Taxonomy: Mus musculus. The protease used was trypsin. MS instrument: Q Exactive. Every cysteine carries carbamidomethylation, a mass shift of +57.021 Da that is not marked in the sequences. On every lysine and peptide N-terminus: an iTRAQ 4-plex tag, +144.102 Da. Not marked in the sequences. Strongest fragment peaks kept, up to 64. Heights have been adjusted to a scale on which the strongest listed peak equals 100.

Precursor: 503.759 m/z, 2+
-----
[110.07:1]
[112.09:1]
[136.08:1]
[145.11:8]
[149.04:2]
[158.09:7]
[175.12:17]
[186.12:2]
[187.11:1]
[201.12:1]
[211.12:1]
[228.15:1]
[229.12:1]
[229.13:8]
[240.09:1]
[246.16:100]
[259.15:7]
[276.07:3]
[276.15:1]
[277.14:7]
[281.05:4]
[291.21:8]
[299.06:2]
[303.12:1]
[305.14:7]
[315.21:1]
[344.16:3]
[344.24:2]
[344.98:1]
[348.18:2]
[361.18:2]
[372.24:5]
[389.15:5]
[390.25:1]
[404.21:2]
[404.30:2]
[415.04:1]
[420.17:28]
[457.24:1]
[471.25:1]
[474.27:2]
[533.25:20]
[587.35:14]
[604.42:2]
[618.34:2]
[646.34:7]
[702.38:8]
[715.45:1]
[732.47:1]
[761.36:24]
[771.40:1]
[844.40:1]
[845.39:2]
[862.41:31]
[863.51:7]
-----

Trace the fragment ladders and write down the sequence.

The precursor's neutral mass is 1005.503 Da, given m/z 503.759 and charge 2+.

The y ions, taken from the C-terminus, build up from water plus a proton (19.018):
y1 175.12: +156.10 = R
y2 246.16: +71.04 = A
y3 361.18: +115.02 = D
y4 474.27: +113.09 = L/I
y5 587.35: +113.08 = L/I
y6 702.38: +115.03 = D
Last y ion to whole peptide (MH+): 304.13 = C(+57.02) with the terminal +144.10

b series read N-terminus first; origin at a proton (1.007):
b1 305.14: +304.13 = C(+57.02) with the terminal +144.10
b2 420.17: +115.03 = D
b3 533.25: +113.08 = L/I
b4 646.34: +113.09 = L/I
b5 761.36: +115.02 = D
From: last b ion; to: whole peptide (MH+ - H2O); difference: 227.14 = a gap (could be A + R, or L/I + N, or Q + V, in either order)

Sequence matched: CDLLDAR (theoretical mass 1005.504 Da). The steps do not tell L from I, so the letters chosen there are not shown by the ladders.

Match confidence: confident
Peaks accounted for: Imm-R-17 at 112.09, intact tag at 145.11, y1-17 at 158.09, y1 at 175.12, internal-DL-28 at 201.12, y2-18 at 228.15, internal-DL at 229.12, y2-17 at 229.13, y2 at 246.16, a1 at 277.14, b1 at 305.14, y3-17 at 344.16, y3 at 361.18, b2 at 420.17, y4-17 at 457.24, y4 at 474.27, b3 at 533.25, y5 at 587.35, a4 at 618.34, b4 at 646.34, y6 at 702.38, b5 at 761.36